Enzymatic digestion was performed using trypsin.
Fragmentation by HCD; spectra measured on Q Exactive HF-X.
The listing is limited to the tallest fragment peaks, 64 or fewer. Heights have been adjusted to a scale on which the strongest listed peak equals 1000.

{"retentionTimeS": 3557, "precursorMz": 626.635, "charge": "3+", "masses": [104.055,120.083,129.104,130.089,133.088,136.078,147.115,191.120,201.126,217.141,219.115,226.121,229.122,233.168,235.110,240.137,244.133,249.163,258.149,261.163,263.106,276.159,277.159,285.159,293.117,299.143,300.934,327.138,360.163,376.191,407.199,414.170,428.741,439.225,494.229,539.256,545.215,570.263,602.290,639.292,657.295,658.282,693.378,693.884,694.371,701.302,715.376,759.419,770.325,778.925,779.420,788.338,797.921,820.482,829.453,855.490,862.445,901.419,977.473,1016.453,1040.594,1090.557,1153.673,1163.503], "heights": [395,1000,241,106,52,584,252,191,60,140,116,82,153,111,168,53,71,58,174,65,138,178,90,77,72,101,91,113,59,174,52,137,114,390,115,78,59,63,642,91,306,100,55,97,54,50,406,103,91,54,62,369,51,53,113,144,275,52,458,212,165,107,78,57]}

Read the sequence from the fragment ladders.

The precursor has m/z 626.635 and charge 3+, which gives a neutral mass of 1876.883 Da.

y series | from C-terminus | start H2O + H+ (19.018):
y1 147.115: +128.097 = K
y2 276.159: +129.044 = E
y3 439.225: +163.066 = Y
y4 602.290: +163.065 = Y
y5 715.376: +113.086 = L/I
y6 862.445: +147.069 = F
y7 977.473: +115.028 = D
y8 1090.557: +113.084 = L/I
From the final y ion to the full peptide (MH+): 787.33 = an unassigned stretch

b ladder as read from the N-terminus, with a proton (1.007) as the base:
b2 244.133: +243.126 = a gap that fits D + K, or R + S (order open)
b4 494.229: +250.096 = a gap that fits S + Y (order open)
b5 657.295: +163.066 = Y
b6 788.338: +131.043 = M
b7 901.419: +113.081 = L/I
b8 1016.453: +115.034 = D

These singly charged ions give only part of the sequence: {243.126}{250.096}YMLDFLYYEK. L is written for L/I.

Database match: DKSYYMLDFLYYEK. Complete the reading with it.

243.126 = DK (calculated 243.122)
250.096 = SY (calculated 250.095)
The peptide's calculated mass is 1876.859 Da.

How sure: firm
Labelled peaks: 120.083 immonium F | 602.290 y4 | 136.078 immonium Y | 977.473 y7 | 715.376 y5 | 104.055 immonium M | 439.225 y3 | 788.338 b6 | 657.295 b5 | 862.445 y6 | 147.115 y1 | 129.104 y1-H2O | 1016.453 b8 | 276.159 y2 | 376.191 int LDF | 258.149 y2-H2O | 235.110 int DF-CO | 229.122 int LD | 263.106 int DF | 414.170 int SYY | 494.229 b4 | 327.138 int YY | 233.168 int FL-CO | 1090.557 y8 | 130.089 y1-NH3 | 299.143 int YY-CO | 639.292 b5-H2O | 770.325 b6-H2O | 277.159 int LY | 226.121 b2-H2O | 539.256 int DFLY | 293.117 int YE | 244.133 b2 | 261.163 int FL | 201.126 int LD-CO | 360.163 int MLD | 545.215 int SYYM | 249.163 int LY-CO | 901.419 b7